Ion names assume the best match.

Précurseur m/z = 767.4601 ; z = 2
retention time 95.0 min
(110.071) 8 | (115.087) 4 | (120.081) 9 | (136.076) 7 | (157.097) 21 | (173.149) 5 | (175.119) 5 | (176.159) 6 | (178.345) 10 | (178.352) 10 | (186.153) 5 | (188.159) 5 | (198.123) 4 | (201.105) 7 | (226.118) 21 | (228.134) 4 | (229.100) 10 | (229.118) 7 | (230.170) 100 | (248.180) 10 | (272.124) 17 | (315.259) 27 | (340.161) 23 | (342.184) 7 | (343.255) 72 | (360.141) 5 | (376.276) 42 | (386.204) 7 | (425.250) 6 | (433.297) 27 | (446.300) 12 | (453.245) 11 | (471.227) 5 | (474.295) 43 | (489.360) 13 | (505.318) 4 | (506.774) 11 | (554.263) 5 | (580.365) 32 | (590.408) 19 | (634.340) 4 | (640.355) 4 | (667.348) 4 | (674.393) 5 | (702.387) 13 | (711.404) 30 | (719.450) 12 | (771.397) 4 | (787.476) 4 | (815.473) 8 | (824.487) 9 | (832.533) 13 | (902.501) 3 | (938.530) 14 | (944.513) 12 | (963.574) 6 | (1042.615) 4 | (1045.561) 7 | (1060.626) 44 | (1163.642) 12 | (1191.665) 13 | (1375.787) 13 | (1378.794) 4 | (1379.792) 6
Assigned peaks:
  376.276 y1 +K[+229.1629]
  489.360 y2 +L
  590.408 y3 +T
  719.450 y4 +E
  832.533 y5 +L
  963.574 y6 +M
  1060.626 y7 +P
  1191.665 y8 +M
  343.255 b1 +[+229.1629]-L
  474.295 b2 +M
  702.387 b4 +PM
  815.473 b5 +L
  944.513 b6 +E
  1045.561 b7 +T
  1042.615 y7-18
  315.259 a1
  446.300 a2
  674.393 a4
  787.476 a5
  201.105 MP-28 internal
  229.100 MP internal
  342.184 PML internal
  360.141 MPM internal
  471.227 PMLE internal
  230.170 tag ion
Match: [+229.1629]-LMPMLETLK[+229.1629]
Posterior probability: 0.99
Calculated monoisotopic mass: 1532.9076 Da
Error: -1.3 ppm
Backbone bonds with an ion: 8 of 8
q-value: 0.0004
Protein: Apolipoprotein A-I (Apoa1, Q00623)
Organism: Mus musculus
Neutral mass: 1532.906 Da
Order taken from the database: none

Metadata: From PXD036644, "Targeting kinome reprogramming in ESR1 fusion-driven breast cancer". The study covers Homo sapiens and Mus musculus. Experimental condition: material: patient-derived xenograft tumor; clinical group: ER-positive breast cancer; fraction: 05. Digestion protease: trypsin. Precursors were fragmented using HCD; instrument: LTQ Orbitrap.